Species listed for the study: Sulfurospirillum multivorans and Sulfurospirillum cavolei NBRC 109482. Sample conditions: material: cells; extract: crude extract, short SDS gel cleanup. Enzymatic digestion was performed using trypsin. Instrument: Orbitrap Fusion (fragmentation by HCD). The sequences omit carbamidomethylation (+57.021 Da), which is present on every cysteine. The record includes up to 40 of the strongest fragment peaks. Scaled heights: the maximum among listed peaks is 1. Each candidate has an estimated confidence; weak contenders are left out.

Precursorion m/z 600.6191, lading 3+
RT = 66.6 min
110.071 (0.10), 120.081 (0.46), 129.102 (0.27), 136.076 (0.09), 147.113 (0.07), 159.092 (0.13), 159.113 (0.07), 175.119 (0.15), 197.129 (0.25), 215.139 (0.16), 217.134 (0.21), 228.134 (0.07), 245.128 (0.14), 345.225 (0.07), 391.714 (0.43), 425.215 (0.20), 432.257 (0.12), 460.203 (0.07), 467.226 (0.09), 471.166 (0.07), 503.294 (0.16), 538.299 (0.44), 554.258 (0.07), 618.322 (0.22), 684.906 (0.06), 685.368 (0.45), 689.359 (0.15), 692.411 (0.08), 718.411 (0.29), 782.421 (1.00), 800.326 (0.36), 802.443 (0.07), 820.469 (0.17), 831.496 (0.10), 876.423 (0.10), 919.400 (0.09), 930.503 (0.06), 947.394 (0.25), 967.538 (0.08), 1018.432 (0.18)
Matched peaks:
ion	m/z
y6	782.421
imm(F)	120.081
y5	685.368
y4	538.299
y6++	391.714
b7	800.326
b8	947.394
internal PF-CO	217.134
y3	425.215
b9	1018.432
y1	175.119
internal PF	245.128
imm(H)	110.071
imm(Y)	136.076
b4	467.226
a8	919.400
b5	554.258
internal HSMD	471.166
Rank 1: SEIHSMDFAPFLSYR
Probability: 99%
Mods: none; Molecular formula: C82H118N20O24S; Precursor error: +0.3 ppm; Share of listed intensity explained: 63%; Bonds covered: 9 of 14; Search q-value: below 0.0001; From protein: RNA pseudouridylate synthase (SMUL_0119, A0AA86AK71); Protein's organism: Sulfurospirillum multivorans; Observed mass: 1798.835 Da; Stretches of unproven order: S1-H4, M6-D7, S13-Y14
Looks chimeric with: EIEWNLKDPIKVQIADASGLR, charge 4, m/z 599.58; its peaks: y3 345.225, y4 432.257, y5 503.294, y6 618.322, y7 689.359, y8 802.443, y9 930.503